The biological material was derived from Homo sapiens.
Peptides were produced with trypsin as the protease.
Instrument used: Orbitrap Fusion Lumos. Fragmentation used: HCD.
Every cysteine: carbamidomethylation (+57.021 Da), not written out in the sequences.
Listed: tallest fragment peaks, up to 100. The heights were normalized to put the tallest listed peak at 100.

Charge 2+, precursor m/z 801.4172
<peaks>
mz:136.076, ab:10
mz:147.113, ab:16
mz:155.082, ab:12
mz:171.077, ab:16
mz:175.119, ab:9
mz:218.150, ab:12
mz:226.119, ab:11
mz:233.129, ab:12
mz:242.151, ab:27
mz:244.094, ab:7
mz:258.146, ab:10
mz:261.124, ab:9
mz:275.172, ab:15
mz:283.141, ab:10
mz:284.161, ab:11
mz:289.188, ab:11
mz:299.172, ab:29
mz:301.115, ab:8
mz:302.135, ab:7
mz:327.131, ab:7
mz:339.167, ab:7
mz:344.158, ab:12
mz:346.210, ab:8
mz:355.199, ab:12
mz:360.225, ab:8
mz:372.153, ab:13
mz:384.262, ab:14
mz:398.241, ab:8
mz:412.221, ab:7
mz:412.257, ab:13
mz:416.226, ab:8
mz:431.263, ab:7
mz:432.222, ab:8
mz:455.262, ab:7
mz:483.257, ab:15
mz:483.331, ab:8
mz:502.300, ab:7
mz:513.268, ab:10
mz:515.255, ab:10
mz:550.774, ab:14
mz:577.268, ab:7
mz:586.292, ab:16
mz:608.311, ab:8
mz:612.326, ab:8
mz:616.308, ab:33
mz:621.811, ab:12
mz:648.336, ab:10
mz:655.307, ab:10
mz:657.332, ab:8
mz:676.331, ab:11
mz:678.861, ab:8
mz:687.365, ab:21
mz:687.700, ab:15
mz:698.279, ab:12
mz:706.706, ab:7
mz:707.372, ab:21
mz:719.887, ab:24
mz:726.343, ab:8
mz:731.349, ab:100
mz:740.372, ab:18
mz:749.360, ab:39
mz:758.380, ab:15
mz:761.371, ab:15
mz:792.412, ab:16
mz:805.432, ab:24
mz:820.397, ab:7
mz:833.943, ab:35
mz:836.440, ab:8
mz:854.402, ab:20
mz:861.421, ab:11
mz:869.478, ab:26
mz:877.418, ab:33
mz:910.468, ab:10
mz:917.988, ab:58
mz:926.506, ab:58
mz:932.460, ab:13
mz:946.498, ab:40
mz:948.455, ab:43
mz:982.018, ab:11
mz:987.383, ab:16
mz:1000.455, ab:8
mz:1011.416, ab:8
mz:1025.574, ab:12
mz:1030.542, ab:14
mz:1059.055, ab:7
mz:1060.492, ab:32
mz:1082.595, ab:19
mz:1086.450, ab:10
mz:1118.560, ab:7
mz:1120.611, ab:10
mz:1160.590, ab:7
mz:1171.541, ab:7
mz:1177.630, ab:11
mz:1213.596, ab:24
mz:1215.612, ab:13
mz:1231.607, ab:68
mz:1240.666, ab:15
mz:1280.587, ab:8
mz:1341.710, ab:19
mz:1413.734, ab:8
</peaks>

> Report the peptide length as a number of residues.
Number of residues: 18.

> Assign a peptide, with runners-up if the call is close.
YPTGTGVGPQAAAAAAAK
Posterior probability: 99%

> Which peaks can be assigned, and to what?
926.506: y11+, 869.478: y10+, 719.887: y17++, 1082.595: y13+, 1341.710: y16+, 792.412: prec-H2O++, 147.113: y1+, 1240.666: y15+, 1025.574: y12+, 344.158: b3-H2O+, 218.150: y2+, 233.129: a2+, 676.331: b7+, 289.188: y3+, 648.336: a7+, 136.076: Y immonium, 261.124: b2+, 360.225: y4+, 612.326: y15-NH3++, 577.268: b6+, 502.300: y6+, 431.263: y5+

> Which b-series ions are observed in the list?
b2, b6 and b7.